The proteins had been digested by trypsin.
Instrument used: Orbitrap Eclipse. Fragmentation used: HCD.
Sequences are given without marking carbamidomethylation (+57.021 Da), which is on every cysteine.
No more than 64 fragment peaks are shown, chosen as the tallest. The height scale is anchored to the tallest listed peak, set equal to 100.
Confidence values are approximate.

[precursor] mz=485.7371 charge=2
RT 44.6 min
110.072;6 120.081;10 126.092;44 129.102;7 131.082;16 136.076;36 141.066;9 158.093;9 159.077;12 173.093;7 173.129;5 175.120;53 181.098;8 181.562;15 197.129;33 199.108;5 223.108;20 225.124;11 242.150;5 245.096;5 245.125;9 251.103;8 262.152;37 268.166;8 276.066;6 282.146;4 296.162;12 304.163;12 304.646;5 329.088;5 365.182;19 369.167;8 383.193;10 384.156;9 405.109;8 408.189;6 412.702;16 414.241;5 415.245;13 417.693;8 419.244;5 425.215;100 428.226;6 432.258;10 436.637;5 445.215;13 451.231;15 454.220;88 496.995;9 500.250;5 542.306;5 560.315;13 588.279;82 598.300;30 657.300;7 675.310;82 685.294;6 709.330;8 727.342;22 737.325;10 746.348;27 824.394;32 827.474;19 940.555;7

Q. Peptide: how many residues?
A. Peptide length = 8 residues.

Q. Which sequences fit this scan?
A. [-17.0265]-QLASYYSR
Match probability: 0.99

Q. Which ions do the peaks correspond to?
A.
| m/z | ion |
|---|---|
| 131.082 | internal AS-28 |
| 136.076 | imm. Y |
| 141.066 | internal AS-18 |
| 158.093 | y1-17 |
| 159.077 | internal AS |
| 175.120 | y1 |
| 197.129 | a2 |
| 223.108 | internal SY-28 |
| 225.124 | b2 |
| 245.125 | y2-17 |
| 251.103 | internal SY |
| 262.152 | y2 |
| 268.166 | a3 |
| 296.162 | b3 |
| 365.182 | b4-18 |
| 383.193 | b4 |
| 408.189 | y3-17 |
| 425.215 | y3 |
| 588.279 | y4 |
| 657.300 | y5-18 |
| 675.310 | y5 |
| 746.348 | y6 |